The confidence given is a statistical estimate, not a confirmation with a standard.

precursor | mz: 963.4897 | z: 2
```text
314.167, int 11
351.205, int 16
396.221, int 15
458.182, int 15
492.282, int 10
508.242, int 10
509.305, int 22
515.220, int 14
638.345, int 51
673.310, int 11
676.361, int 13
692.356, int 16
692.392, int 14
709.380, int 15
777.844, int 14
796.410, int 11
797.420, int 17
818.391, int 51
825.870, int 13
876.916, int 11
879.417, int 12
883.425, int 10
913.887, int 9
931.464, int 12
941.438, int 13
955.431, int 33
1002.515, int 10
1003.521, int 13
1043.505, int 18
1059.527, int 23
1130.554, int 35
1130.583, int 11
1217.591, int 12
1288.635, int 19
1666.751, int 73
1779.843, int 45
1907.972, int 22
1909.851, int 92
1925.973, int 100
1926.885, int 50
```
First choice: NPAILEASAGAIQNLC(+57.02)AGR
Conf.: 0.99
Molecular formula: C80H136N26O27S
Precursor mass error: -7.3 ppm
Explained intensity: 42%
Bonds covered: 9 of 18
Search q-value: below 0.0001
Protein: Catenin delta 1 (CTNND1, A0ABI0NUK1)
Taxon: Bos taurus
Residues the ladder does not order: N1-I4, Q13-R19
Matched peaks:
314.167 → internal-LEA
396.221 → b4
492.282 → b5-17
509.305 → b5
638.345 → b6
673.310 → y6-17
692.356 → b7-17
709.380 → b7
796.410 → b8
818.391 → y7
931.464 → y8
1002.515 → y9
1059.527 → y10
1130.583 → y11
1217.591 → y12
1288.635 → y13
1925.973 → p

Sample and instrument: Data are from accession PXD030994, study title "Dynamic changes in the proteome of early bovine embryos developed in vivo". The biological material was derived from Bos taurus. Embryo pools lysed, reduced, alkylated and Trypsin/LysC digested with PreOmics iST kit; one embryo-equivalent (~300 ng) on Aurora C18 nanoLC column, 120 min gradient, timsTOF Pro DDA-PASEF; spectral counting quantification. The sample: strain: Holstein (donor dams); material: pooled embryos; setting: developed in vivo; time: blastocyst. Proteolytic enzyme: trypsin. The experiment used timsTOF Pro as its mass spectrometer.